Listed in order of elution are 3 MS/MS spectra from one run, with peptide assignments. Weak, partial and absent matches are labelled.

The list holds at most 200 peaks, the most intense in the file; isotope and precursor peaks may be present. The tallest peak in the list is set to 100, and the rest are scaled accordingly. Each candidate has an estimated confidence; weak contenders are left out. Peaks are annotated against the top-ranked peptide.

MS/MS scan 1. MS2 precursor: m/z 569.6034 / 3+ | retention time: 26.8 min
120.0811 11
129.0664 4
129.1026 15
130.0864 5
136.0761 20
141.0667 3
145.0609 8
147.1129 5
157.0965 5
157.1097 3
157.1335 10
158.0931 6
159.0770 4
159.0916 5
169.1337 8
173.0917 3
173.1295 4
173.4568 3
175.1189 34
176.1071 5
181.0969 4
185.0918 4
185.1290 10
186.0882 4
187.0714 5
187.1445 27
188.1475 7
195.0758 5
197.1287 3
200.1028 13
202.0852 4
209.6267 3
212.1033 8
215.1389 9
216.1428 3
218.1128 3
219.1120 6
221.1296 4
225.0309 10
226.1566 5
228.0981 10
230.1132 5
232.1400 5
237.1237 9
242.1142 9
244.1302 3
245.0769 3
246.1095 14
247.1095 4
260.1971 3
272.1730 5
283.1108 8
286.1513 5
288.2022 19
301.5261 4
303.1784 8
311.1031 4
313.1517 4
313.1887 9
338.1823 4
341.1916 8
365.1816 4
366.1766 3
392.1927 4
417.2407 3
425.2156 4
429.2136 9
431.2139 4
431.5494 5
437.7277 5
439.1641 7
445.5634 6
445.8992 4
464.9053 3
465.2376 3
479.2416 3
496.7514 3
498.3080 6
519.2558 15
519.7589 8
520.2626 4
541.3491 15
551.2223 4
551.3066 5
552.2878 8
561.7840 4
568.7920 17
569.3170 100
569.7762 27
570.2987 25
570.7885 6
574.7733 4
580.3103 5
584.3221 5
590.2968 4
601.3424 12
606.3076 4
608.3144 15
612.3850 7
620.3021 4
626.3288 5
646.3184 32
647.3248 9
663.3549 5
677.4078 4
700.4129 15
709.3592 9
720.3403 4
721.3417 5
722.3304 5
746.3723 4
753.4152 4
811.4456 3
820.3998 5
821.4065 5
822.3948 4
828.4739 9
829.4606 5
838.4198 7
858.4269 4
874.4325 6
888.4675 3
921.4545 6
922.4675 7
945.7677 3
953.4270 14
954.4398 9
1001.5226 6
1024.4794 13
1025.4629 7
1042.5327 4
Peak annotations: nothing assigned
Putative IDs: unassigned

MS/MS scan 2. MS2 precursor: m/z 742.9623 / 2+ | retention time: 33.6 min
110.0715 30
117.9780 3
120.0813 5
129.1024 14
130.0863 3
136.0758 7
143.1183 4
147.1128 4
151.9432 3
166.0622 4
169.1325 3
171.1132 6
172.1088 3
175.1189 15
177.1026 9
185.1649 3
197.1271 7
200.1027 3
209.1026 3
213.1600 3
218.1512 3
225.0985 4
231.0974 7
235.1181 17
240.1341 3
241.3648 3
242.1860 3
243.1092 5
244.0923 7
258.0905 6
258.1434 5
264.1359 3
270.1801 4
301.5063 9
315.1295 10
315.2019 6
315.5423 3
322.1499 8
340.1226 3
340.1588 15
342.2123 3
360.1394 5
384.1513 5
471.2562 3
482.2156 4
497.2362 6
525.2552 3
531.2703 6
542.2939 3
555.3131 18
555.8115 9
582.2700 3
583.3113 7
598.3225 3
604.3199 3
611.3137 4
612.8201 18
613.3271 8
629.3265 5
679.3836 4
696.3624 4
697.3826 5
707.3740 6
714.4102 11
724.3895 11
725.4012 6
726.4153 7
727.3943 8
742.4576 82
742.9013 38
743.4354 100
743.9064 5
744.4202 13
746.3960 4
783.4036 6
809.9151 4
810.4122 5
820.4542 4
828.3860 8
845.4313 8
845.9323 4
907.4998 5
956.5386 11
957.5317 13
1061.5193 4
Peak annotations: nothing assigned
Putative IDs: unidentified

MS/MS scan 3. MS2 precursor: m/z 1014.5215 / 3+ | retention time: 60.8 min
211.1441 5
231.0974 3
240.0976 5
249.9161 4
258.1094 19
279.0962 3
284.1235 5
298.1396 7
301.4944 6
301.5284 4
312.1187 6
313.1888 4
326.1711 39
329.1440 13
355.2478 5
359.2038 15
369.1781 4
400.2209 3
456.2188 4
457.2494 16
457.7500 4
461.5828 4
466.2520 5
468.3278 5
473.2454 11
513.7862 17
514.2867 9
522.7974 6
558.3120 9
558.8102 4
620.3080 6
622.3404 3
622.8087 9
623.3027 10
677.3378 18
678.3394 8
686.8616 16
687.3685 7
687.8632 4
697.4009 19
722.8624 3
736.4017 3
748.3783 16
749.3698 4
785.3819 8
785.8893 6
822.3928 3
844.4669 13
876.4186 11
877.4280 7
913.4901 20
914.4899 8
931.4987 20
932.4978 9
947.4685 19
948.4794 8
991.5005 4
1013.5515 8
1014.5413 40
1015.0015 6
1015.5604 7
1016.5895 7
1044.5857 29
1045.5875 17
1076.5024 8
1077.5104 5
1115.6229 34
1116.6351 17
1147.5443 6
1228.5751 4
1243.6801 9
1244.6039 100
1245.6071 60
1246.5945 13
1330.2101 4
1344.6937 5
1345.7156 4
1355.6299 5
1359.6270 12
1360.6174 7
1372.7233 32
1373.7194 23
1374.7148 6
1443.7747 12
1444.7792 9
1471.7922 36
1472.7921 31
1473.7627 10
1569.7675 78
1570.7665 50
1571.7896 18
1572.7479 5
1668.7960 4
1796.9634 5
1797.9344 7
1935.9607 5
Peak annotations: nothing assigned
Putative IDs: unidentified

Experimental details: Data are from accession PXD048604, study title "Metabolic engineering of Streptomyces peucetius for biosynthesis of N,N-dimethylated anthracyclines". The sample originates from Streptomyces peucetius subsp. caesius. Proteins were digested with trypsin. Peptides were fragmented with HCD and the spectra were recorded on Q Exactive HF.